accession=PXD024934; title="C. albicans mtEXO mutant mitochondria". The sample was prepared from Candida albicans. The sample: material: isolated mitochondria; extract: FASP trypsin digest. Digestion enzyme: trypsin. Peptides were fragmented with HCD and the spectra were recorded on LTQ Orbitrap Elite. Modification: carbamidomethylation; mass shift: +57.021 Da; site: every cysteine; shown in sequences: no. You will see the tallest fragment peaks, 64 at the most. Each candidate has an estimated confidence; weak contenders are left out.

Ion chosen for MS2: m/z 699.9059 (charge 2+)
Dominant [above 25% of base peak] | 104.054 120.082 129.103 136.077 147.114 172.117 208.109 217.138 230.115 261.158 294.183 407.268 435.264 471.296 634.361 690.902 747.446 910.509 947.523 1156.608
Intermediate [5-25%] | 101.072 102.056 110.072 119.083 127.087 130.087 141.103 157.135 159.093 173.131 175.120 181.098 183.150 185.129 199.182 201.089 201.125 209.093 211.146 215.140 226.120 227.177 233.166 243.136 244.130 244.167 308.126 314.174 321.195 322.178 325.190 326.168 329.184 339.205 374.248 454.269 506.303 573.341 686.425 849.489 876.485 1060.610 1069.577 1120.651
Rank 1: QPLLAEIYPLNK
Confidence: 99%
Mods: none
Precursor mass error: +3.9 ppm
Intensity explained: 61%
Bonds covered: 9 of 11
Species: Candida albicans
Annotated peaks: 101.072 [a1]; 102.056 [E immonium]; 129.103 [y1-H2O]; 130.087 [y1-NH3]; 136.077 [Y immonium]; 147.114 [y1]; 157.135 [internal-LA-CO]; 183.150 [internal-PL-CO]; 185.129 [internal-LA]; 199.182 [internal-LL-CO]; 201.089 [internal-AE]; 208.109 [b2-H2O]; 209.093 [b2-NH3]; 211.146 [internal-PL]; 215.140 [internal-EI-CO]; 226.120 [b2]; 227.177 [internal-LL]; 243.136 [internal-EI]; 244.130 [y2-NH3]; 261.158 [y2]; 314.174 [internal-LAE]; 321.195 [b3-H2O]; 322.178 [b3-NH3]; 325.190 [internal-PLN]; 339.205 [b3]; 435.264 [b4-NH3]; 454.269 [y4-NH3]; 471.296 [y4]; 506.303 [b5-NH3]; 634.361 [y5]; 690.902 [prec-H2O 2+]; 747.446 [y6]; 876.485 [y7]; 910.509 [b8-H2O]; 947.523 [y8]; 1060.610 [y9]; 1120.651 [b10-H2O]
Another precursor seems to contribute: MISGYYLGEVLR (2+, m/z 700.87): 175.120 [y1]; 573.341 [y5]; 686.425 [y6]; 849.489 [y7]; 1069.577 [y9]; 1156.608 [y10]